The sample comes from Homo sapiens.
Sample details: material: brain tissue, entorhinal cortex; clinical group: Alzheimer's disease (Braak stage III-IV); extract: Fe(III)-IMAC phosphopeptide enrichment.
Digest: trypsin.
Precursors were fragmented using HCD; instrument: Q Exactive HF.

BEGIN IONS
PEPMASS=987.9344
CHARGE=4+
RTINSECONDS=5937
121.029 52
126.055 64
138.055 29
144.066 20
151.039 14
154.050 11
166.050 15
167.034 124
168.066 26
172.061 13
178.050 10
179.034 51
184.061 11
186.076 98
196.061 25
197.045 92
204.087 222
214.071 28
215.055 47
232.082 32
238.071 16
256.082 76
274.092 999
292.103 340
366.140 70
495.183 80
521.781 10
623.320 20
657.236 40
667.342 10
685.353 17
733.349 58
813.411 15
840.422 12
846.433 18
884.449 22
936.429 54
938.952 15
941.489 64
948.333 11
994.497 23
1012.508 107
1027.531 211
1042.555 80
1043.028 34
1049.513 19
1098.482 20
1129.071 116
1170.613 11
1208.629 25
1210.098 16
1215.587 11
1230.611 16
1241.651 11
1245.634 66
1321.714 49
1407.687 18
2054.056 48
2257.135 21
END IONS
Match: unidentified
Observed mass: 3947.708 Da